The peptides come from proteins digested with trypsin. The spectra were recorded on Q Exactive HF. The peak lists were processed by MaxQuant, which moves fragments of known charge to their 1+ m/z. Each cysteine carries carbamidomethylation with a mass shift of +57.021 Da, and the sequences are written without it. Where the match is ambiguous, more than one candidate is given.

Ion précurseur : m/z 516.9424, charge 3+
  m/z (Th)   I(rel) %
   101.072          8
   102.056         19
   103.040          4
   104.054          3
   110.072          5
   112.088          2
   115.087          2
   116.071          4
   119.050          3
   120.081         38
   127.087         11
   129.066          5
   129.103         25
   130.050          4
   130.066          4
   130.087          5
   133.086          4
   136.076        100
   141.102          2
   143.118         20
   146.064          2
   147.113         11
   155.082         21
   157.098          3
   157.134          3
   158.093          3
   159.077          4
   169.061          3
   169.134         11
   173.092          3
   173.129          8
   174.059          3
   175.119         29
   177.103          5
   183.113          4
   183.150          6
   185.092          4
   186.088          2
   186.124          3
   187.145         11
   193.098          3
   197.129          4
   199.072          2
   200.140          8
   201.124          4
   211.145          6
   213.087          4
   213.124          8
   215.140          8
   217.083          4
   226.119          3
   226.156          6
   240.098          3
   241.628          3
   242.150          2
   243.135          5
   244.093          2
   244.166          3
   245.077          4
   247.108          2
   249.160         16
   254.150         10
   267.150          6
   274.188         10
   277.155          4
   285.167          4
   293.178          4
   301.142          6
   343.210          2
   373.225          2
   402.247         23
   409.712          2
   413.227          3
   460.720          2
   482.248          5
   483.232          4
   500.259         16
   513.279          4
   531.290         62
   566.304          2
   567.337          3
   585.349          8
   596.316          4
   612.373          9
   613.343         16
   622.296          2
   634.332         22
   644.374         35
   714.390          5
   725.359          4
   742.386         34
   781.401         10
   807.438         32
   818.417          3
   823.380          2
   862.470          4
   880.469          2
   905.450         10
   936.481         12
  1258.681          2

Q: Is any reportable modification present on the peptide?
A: No modification to report.

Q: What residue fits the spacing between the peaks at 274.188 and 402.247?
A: Subtraction gives 128.059, which matches the residue mass of glutamine (Q) (128.059).

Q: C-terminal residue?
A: Arginine [R].

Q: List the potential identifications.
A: QRQSLEYLEQVR
Certainty: high, 99%
Lower-ranked matches: n/a

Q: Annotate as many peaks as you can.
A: {"a1": 101.072, "imm. E": 102.056, "imm. R-NH3": 112.088, "imm. Y": 136.076, "y1-NH3": 158.093, "int(SL-CO)": 173.129, "y1": 175.119, "int(SL-H2O)": 183.113, "int(SL)": 201.124, "int(LE-CO)": 215.140, "b4-H2O++": 241.628, "int(LE)": 243.135, "int(YL-CO)": 249.160, "y2": 274.188, "int(YL)": 277.155, "b2": 285.167, "y3": 402.247, "b3": 413.227, "b4-H2O": 482.248, "b4-NH3": 483.232, "b4": 500.259, "y4-H2O": 513.279, "y4": 531.290, "a5": 585.349, "b5-NH3": 596.316, "b5": 613.343, "y5": 644.374, "a6": 714.390, "b6-NH3": 725.359, "b6": 742.386, "y6": 807.438, "b7": 905.450, "y7": 936.481}

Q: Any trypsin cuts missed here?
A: Uncut after R2; total 1.

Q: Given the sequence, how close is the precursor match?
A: The calculated m/z equals 516.9425; accordingly, the error equals -0.2 ppm.

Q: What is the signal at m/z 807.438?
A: Peak m/z 807.438 -> y6: the last 6 residues (YLEQVR), charge 1+.